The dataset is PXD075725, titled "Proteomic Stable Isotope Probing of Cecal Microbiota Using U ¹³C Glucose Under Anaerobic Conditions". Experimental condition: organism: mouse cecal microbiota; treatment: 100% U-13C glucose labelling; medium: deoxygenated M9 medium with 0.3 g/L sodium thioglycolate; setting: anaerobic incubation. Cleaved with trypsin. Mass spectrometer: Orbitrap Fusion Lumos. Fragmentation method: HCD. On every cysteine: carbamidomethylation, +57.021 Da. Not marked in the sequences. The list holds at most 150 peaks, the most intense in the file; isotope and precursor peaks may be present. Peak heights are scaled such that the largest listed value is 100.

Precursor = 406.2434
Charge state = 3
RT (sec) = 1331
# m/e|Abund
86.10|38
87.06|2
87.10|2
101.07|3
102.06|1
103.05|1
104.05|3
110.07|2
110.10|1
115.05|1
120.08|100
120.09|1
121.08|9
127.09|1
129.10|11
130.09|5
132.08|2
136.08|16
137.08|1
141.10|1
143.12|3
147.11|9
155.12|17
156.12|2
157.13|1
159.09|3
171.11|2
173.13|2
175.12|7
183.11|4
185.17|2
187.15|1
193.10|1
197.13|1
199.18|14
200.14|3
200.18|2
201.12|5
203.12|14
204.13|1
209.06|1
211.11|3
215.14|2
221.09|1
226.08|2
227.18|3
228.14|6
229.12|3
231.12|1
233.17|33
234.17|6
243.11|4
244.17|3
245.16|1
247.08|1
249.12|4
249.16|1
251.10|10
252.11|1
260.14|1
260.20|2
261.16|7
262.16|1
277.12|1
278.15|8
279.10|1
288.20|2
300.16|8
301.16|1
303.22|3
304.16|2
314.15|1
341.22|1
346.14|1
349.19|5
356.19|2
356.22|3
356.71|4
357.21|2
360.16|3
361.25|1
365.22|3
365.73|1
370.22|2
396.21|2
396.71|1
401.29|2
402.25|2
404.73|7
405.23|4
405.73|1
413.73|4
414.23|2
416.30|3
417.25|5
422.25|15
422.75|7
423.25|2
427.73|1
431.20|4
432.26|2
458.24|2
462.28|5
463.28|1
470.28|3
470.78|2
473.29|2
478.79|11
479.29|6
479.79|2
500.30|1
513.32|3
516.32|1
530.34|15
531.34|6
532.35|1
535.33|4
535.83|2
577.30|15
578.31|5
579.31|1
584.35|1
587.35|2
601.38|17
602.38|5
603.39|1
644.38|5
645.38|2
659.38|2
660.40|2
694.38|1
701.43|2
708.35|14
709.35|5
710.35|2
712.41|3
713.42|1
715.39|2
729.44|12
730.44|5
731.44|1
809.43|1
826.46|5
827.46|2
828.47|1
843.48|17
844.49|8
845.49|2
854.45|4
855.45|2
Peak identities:
| m/z | ion |
|---|---|
| 147.11 | y1 |
| 303.22 | y2 |
| 416.30 | y3 |
| 530.34 | y4 |
| 601.38 | y5 |
| 729.44 | y6 |
| 365.22 | y6^2 |
| 843.48 | y7 |
| 422.25 | y7^2 |
| 478.79 | y8^2 |
| 535.33 | y9^2 |
| 261.16 | b2 |
| 129.10 | y1-18 |
| 130.09 | y1-17 |
| 200.14 | y3-17^2 |
| 513.32 | y4-17 |
| 584.35 | y5-17 |
| 712.41 | y6-17 |
| 356.71 | y6-17^2 |
| 826.46 | y7-17 |
| 413.73 | y7-17^2 |
| 470.28 | b4-18 |
| 233.17 | a2 |
| 199.18 | internal LI-28 |
| 227.18 | internal LI |
| 228.14 | internal IN |
| 243.11 | internal NQ |
| 314.15 | internal NQA |
| 341.22 | internal LIN |
| 356.19 | internal INQ |
| 86.10 | imm L/I |
| 87.06 | imm N |
| 101.07 | imm Q |
| 120.08 | imm F |
| 87.10 | imm L/I+i |
| 121.08 | imm F+i |
| 200.18 | internal LI-28+i |
| 234.17 | a2+i |
| 262.16 | b2+i |
| 357.21 | y6-17^2+i |
| 365.73 | y6^2+i |
| 414.23 | y7-17^2+i |
| 422.75 | y7^2+i |
| 423.25 | y7^2+2i |
| 479.29 | y8^2+i |
| 479.79 | y8^2+2i |
| 531.34 | y4+i |
| 532.35 | y4+2i |
| 535.83 | y9^2+i |
| 602.38 | y5+i |
| 603.39 | y5+2i |
| 713.42 | y6-17+i |
| 730.44 | y6+i |
| 731.44 | y6+2i |
| 827.46 | y7-17+i |
| 828.47 | y7-17+2i |
| 844.49 | y7+i |
| 845.49 | y7+2i |
Possible identities:
1. FLINQANIRK (99%)
Modifications: none
Theoretical neutral mass: 1215.7088 Da
Intensity explained: 61%
Cleavages seen: 9 of 9
Order taken from the database: none